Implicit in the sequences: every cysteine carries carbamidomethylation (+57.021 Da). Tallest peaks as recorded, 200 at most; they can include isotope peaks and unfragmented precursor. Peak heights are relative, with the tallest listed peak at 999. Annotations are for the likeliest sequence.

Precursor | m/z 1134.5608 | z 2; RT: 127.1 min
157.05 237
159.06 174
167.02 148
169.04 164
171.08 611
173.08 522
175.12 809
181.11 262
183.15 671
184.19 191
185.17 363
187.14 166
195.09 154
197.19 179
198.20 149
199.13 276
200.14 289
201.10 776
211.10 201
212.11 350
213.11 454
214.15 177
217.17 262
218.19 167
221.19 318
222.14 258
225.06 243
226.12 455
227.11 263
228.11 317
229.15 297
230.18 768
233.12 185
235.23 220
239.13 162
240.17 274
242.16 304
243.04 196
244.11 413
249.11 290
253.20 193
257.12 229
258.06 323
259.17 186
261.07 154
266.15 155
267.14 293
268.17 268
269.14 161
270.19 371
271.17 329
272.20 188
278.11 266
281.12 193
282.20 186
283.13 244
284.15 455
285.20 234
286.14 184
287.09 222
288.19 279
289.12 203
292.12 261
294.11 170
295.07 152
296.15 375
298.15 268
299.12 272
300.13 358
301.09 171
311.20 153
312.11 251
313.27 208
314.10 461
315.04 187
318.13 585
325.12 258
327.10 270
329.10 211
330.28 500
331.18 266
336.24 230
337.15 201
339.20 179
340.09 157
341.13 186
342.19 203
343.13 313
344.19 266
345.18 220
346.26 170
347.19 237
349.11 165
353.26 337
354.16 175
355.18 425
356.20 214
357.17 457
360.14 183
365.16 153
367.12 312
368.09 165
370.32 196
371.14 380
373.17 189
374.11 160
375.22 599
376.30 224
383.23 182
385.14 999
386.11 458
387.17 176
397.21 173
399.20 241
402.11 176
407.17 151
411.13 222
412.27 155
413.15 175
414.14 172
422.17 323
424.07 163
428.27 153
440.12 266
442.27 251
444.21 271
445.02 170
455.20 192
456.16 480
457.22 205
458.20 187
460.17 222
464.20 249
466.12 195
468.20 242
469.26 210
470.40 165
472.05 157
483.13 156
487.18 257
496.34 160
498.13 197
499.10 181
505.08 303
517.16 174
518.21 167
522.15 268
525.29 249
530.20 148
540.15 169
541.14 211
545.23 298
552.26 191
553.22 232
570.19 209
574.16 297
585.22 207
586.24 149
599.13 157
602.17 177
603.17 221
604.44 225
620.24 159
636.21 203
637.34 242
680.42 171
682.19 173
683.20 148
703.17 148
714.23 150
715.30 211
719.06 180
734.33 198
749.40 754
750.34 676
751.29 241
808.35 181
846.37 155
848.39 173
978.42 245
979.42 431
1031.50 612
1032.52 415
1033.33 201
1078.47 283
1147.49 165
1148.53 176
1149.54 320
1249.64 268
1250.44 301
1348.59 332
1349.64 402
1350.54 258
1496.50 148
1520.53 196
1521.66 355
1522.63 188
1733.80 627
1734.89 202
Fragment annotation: 175.12 y1 +R, 288.19 y2 +L, 375.22 y3 +S, 522.15 y4 +F, 636.21 y5 +N, 749.40 y6 +L, 978.42 y8 +ND, 1148.53 y10 +AV, 1249.64 y11 +T, 1348.59 y12 +V, 201.10 b2 +VT, 157.05 y1-H2O, 270.19 y2-H2O, 183.15 b2-H2O, 173.08 a2, 407.17 a4
Peptide matches:
  VTFSTPDGDVTAVNDLNFSLR (90%)
Matched intensity: 13%
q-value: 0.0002
From protein: Oligopeptide transport ATP-binding protein OppD (oppD, P76027)
Residues whose order the peaks leave open: V1-T2, F3-D9, A12-V13, N14-D15

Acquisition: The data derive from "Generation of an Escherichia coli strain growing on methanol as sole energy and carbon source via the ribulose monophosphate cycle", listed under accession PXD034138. Taxonomy: Escherichia coli. The protease used was trypsin. The measurements were made on Orbitrap Fusion Lumos. The fragment scans are low resolution (about ±0.5 m/z).